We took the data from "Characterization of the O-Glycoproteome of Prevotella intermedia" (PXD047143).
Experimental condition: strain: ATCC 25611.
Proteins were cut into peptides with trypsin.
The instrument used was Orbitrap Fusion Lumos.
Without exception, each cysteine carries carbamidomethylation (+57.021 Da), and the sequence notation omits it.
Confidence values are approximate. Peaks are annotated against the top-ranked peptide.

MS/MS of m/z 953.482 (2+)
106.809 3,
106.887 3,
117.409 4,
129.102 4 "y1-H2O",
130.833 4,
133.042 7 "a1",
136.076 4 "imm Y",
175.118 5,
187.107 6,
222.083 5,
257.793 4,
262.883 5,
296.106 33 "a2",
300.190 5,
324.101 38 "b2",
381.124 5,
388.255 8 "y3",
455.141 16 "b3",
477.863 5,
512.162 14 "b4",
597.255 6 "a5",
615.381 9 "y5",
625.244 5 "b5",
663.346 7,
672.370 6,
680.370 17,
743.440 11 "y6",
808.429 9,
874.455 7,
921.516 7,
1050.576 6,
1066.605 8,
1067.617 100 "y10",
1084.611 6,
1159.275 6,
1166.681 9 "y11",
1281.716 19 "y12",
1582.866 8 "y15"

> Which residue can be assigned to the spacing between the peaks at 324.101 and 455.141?
Taking the difference yields 131.040, in agreement with methionine (M), residue mass 131.040.

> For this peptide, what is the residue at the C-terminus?
K, that is, lysine.

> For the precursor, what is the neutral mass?
Multiplying (m/z − 1.00728) by 2 gives a neutral mass of 1904.949 Da.

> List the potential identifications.
CYMGIDVPGAVQNIQLK
How sure: secure, 99%
Other candidates: n/a

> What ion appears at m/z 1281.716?
The peak at m/z 1281.716 belongs to y12, i.e. the last 12 residues (DVPGAVQNIQLK), charge 1+.

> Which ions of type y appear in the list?
y3, y5, y6, y10, y11, y12 and y15.

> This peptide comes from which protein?
Uncharacterized protein (CTM46_00600, A0A2D3LHS1), residues 454 to 470 (other genes whose proteins hold it: 13).

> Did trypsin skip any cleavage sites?
There are none.